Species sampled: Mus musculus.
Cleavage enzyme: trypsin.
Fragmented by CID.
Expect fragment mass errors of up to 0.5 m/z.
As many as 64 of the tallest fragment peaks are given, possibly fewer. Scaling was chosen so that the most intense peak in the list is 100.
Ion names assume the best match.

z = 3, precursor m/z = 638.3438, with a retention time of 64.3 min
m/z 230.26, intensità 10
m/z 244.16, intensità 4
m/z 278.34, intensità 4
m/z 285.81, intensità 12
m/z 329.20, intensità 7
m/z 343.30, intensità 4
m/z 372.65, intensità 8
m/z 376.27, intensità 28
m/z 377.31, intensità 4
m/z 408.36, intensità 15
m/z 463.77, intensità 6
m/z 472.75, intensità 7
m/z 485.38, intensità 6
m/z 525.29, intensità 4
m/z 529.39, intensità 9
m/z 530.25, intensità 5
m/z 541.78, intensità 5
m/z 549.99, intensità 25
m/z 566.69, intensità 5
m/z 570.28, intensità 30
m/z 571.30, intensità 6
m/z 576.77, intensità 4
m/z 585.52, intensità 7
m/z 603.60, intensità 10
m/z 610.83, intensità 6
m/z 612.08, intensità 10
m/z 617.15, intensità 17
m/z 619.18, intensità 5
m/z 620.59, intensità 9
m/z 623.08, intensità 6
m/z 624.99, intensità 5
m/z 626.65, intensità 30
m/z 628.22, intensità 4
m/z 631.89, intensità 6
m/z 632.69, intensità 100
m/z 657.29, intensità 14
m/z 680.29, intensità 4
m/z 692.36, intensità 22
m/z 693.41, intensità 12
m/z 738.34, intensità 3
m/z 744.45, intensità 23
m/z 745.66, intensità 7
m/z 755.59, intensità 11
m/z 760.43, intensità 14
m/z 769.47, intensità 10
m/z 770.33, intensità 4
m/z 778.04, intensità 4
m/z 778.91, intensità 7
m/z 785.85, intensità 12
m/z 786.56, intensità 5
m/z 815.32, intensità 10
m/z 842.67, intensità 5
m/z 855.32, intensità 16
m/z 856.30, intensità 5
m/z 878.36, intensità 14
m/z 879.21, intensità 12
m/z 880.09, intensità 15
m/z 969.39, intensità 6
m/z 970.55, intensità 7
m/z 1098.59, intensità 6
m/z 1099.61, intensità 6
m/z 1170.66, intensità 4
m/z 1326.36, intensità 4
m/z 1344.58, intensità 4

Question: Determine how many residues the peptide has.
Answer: Residues: 12.

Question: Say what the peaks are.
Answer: {"y1 +K(tmt)": 376.27, "y2 +H(cam)": 570.28, "y2²⁺": 285.81, "y3 +S": 657.29, "y3²⁺": 329.20, "y4 +S": 744.45, "y4²⁺": 372.65, "y5 +A": 815.32, "y5²⁺": 408.36, "y6²⁺ +E": 472.75, "y11²⁺": 785.85, "b1 +(tmt)-I": 343.30, "b3 +SV": 529.39, "b4 +Y": 692.36, "b5 +Y": 855.32, "b6 +N": 969.39, "b6²⁺": 485.38, "b7 +E": 1098.59, "b7²⁺": 549.99, "b8²⁺ +A": 585.52, "b11²⁺ +SSH(cam)": 769.47, "b11-H2O²⁺": 760.43, "prec-H2O³⁺": 632.69, "y1 isotope": 377.31, "y2 isotope": 571.30, "b4 isotope": 693.41, "b5 isotope": 856.30}

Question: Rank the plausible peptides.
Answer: {"(tmt)-ISVYYNEASSH(cam)K(tmt)": "fairly confident"}

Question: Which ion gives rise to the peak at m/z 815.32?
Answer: The peak at m/z 815.32 is assigned to y5, which represents the last 5 residues (ASSHK), charge 1+.